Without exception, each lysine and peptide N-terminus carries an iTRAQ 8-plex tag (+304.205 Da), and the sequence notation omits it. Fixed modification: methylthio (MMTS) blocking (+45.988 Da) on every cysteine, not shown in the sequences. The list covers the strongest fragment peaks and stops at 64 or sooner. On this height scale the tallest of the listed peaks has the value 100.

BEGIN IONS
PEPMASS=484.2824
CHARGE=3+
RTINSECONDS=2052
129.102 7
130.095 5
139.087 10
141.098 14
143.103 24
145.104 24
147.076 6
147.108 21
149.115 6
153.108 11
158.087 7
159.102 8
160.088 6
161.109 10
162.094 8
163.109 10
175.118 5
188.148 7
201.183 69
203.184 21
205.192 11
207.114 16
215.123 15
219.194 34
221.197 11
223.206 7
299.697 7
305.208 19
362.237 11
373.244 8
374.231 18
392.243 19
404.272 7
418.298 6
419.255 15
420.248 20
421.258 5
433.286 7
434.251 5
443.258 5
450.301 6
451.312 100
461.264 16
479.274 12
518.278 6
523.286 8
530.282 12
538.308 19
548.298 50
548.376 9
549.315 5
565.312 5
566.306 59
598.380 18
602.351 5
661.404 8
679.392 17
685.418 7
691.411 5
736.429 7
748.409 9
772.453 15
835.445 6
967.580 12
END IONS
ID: SSSISSFK (confidence 99%)
Modifications: only the fixed ones
Matched intensity: 38%
Bonds covered: 7 of 7
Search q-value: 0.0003
Protein: Plastin-2 (LCP1, P13796)
Location: 535-542
Taxon: Homo sapiens
Observed mass: 1449.825 Da
Order taken from the database: none
Annotated peaks:
299.697: y2 2+
392.243: b1
451.312: y1
461.264: b2-H2O
479.274: b2
538.308: a3
548.298: b3-H2O
566.306: b3
598.380: y2
679.392: b4
685.418: y3
748.409: b5-H2O
772.453: y4
835.445: b6-H2O

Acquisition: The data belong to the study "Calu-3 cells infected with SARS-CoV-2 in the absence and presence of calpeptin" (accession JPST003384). Sample: Homo sapiens. Experimental condition: strain: Calu-3; material: cells. Protease for the digest: trypsin. The mass spectrometer was TripleTOF 5600.